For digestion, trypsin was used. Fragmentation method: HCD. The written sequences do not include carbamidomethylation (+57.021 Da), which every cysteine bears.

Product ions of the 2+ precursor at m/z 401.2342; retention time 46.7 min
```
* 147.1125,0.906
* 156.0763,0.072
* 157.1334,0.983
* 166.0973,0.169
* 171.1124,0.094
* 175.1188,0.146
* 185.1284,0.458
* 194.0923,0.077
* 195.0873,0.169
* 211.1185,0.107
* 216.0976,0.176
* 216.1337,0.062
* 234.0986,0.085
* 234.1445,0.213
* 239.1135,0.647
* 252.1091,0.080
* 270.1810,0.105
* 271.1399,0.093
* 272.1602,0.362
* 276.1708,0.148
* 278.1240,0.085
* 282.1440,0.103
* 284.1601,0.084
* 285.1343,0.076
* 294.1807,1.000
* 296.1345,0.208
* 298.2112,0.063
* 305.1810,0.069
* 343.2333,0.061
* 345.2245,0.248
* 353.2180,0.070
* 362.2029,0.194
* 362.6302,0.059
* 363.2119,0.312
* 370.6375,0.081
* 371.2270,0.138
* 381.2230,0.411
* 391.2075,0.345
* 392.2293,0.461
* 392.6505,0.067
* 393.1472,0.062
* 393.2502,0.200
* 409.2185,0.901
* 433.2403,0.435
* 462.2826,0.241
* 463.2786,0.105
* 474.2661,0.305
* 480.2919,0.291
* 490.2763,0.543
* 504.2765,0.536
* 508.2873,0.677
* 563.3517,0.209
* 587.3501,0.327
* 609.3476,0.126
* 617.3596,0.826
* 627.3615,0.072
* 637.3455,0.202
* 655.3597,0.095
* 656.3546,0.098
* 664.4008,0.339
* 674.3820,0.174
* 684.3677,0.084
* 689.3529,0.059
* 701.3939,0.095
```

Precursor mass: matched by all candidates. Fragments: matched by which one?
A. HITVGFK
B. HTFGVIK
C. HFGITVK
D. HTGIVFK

Candidate D, HTGIVFK.

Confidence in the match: almost certain, 99%
Peak assignments:
y1 +K 147.1125
y2 +F 294.1807
y3 +V 393.2502
y5 +GI 563.3517
y6 +T 664.4008
b2 +HT 239.1135
b3 +G 296.1345
b4 +I 409.2185
b5 +V 508.2873
b6 +F 655.3597
y2-H2O 276.1708
b3-H2O 278.1240
b4-H2O 391.2075
b5-H2O 490.2763
b6-H2O 637.3455
a2 211.1185
a4 381.2230
a5 480.2919
a6 627.3615
precursor-H2O++ 392.2293
internal GI 171.1124
internal GIV 270.1810
internal TGI 272.1602
internal TGIV 371.2270